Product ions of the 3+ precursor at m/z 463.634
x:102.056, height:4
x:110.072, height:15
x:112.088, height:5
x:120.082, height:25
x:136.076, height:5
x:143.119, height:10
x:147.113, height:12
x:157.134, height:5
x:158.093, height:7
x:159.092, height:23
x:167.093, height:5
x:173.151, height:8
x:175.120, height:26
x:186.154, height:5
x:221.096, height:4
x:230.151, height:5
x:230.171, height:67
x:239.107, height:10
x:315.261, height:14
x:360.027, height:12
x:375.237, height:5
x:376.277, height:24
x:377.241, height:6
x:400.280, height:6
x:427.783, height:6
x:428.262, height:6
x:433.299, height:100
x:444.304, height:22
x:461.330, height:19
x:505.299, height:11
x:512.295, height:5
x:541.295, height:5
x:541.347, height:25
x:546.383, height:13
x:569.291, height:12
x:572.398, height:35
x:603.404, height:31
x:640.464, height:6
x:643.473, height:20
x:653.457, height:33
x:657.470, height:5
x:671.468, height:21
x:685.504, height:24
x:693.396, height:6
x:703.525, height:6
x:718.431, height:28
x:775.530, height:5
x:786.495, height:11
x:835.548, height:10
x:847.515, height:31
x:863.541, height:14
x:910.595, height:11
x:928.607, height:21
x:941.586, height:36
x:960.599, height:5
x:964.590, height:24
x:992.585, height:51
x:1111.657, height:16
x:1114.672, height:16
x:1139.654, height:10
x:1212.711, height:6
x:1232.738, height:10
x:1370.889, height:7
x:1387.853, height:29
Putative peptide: ITK[TMT6plex]VDGLGK[TMT6plex]
Confidence in the match: secure, 99%
Modified residues: a TMT 6/10/11-plex tag on K3 and a TMT 6/10/11-plex tag on K9 | Calculated mass: 1387.8804 Da | Intensity explained: 36% | Backbone bonds with an ion: 6 of 8 | Source protein: Hypothetical lipoprotein (H16_B2304, Q0JYT8) | Protein positions: 87-95 | Species: Cupriavidus necator | Measured neutral mass: 1387.880 Da | Order taken from the database: I1-K3
Identified fragments: {"230.171": "tag ion", "376.277": "y1", "433.299": "y2", "546.383": "y3", "572.398": "b3", "603.404": "y4", "643.473": "a4", "653.457": "b4-H2O", "671.468": "b4", "718.431": "y5", "786.495": "b5"}

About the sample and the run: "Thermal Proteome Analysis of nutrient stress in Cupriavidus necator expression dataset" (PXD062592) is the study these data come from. Material from Cupriavidus necator H16 was analysed. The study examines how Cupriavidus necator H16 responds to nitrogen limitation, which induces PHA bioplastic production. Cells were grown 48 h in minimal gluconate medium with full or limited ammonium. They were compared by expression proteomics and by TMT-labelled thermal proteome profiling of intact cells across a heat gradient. Experimental condition: strain: H16; material: cells. Digestion was done with trypsin. Instrument used: Q Exactive. Charge deconvolution was applied to those fragments whose charge was readable.